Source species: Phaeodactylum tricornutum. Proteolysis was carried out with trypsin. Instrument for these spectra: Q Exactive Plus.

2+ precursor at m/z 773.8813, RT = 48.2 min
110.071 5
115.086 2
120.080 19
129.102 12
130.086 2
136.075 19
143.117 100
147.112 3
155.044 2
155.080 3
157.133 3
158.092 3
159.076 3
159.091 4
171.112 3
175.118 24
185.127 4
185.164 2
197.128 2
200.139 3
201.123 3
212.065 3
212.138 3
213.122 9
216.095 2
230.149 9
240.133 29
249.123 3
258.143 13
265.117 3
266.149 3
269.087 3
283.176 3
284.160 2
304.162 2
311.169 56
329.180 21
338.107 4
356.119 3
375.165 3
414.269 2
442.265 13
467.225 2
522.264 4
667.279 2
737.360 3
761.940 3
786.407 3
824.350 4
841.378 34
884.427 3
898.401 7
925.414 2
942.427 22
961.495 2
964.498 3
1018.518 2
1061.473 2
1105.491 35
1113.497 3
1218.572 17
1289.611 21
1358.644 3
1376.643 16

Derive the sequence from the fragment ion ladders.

Precursor at m/z 773.8813 and 2+, hence neutral mass 1545.748 Da.

y ladder (C-terminus first), start = water + proton (19.018):
y1 175.118: +156.100 = R
y2 304.162: +129.044 = E
y3 467.225: +163.063 = Y
y(n) 841.378: +374.153 = an unresolved gap
y(n) 942.427: +101.049 = T
y(n) 1105.491: +163.064 = Y
y(n) 1218.572: +113.081 = L/I
y(n) 1289.611: +71.039 = A
y(n) 1376.643: +87.032 = S
Intact peptide (MH+) less the final y ion: 170.11 = L/I with the terminal +57.02

b series | from N-terminus | start H+ (1.007):
b1 171.112: +170.105 = L/I with the terminal +57.02
b2 258.143: +87.031 = S
b3 329.180: +71.037 = A
b4 442.265: +113.085 = L/I

Together the steps give [Carbamidomethyl]-LSALYT(374.153 Da)YER, with each open stretch written as its mass. L = Leu or Ile.

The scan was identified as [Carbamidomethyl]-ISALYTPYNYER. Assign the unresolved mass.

374.153 Da is PYN, whose residues add up to 374.159.
Peptide mass: 1545.746 Da (calculated).

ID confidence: probable, 85%
What each peak is:
* 136.075 = immonium Y
* 143.117 = a1
* 157.133 = AL-CO internal
* 158.092 = y1-NH3
* 159.076 = SA internal
* 171.112 = b1
* 175.118 = y1
* 185.127 = AL internal
* 230.149 = a2
* 240.133 = b2-H2O
* 258.143 = b2
* 265.117 = YT internal
* 304.162 = y2
* 311.169 = b3-H2O
* 329.180 = b3
* 375.165 = PYN internal
* 414.269 = a4
* 442.265 = b4
* 467.225 = y3
* 824.350 = y6-NH3
* 841.378 = y6
* 942.427 = y7
* 1105.491 = y8
* 1218.572 = y9
* 1289.611 = y10
* 1358.644 = y11-H2O
* 1376.643 = y11